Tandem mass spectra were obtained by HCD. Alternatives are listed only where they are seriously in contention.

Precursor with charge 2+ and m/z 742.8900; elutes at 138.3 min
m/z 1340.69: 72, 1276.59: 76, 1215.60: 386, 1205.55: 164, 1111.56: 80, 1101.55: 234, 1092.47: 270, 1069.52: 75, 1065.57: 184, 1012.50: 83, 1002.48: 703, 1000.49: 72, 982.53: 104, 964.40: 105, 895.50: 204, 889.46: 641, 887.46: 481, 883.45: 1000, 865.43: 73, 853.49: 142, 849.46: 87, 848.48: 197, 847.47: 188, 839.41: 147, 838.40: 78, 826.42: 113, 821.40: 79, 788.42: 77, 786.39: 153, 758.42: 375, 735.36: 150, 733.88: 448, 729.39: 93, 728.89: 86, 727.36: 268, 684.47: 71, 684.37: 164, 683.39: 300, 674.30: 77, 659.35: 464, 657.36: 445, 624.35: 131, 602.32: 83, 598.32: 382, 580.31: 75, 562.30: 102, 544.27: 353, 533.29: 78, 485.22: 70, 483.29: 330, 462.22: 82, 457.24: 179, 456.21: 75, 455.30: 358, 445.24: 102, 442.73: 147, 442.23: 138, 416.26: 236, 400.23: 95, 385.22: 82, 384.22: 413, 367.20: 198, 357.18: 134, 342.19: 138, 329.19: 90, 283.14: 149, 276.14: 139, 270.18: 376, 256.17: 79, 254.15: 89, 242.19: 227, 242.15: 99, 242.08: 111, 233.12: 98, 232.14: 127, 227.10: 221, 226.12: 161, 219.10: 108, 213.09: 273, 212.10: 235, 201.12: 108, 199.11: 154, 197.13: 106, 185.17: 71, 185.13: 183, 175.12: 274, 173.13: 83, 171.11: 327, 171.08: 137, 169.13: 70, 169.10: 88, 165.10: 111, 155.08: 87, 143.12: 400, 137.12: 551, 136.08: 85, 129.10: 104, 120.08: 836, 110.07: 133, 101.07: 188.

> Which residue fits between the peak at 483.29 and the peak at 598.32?
Spacing 115.03 -> aspartate (D), residue mass 115.03.

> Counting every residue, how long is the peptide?
The peptide has 14 residues.

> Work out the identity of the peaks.
175.12 [y1]; 232.14 [y2]; 416.26 [y4]; 602.32 [y6]; 659.35 [y7]; 758.42 [y8]; 887.46 [y9]; 1002.48 [y10]; 1101.55 [y11]; 1215.60 [y12]; 171.11 [b1]; 270.18 [b2]; 384.22 [b3]; 483.29 [b4]; 598.32 [b5]; 727.36 [b6]; 826.42 [b7]; 883.45 [b8]; 442.23 [b8^2]; 1069.52 [b10]; 367.20 [b3-NH3]; 580.31 [b5-H2O]; 462.22 [b9-NH3^2]; 143.12 [a1]; 242.19 [a2]; 455.30 [a4]; 733.88 [prec-H2O^2]; 185.13 [AL internal]; 242.15 [ALG internal]; 442.73 [b8^2+i]

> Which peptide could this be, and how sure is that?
{"[+42.0106]-KVNVDEVGGEALGR": "99%"}

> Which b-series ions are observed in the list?
b1, b2, b3, b4, b5, b6, b7, b8 and b10.

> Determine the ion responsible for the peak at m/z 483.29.
What appears at m/z 483.29 is b4, namely the first 4 residues (KVNV), charge 1+.